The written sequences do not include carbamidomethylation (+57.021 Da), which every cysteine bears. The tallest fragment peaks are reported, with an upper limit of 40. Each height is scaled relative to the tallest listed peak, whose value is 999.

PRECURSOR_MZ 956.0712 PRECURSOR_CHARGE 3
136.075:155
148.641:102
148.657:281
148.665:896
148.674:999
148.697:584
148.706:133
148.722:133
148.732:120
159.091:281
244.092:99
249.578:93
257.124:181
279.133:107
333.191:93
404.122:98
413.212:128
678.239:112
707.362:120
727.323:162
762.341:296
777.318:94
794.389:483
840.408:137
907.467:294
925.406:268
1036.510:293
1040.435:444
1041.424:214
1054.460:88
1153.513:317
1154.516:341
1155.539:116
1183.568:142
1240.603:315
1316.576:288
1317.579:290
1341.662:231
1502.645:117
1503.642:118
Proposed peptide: SSDECVVALCDQWYLDYGEENWK (90%)
Mods: only the fixed ones
Chemical formula: C125H176N30O44S2
Precursor mass error: +0.7 ppm
Share of listed intensity explained: 34%
Protein: Leucine--tRNA ligase, cytoplasmic (LARS1, Q9P2J5)
Protein positions: 518-540
Protein's organism: Homo sapiens
Interpreted peaks:
Y immonium	136.075
W immonium	159.091
y2	333.191
internal CDQ	404.122
b6	678.239
y6	762.341
b7	777.318
y7	925.406
y8	1040.435
y9	1153.513
y9 isotope	1154.516
y10	1316.576
y10 isotope	1317.579
y11	1502.645
y11 isotope	1503.642

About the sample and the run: The biological source of the sample is Homo sapiens. The enzyme used for digestion was trypsin. Acquisition instrument: Orbitrap Eclipse.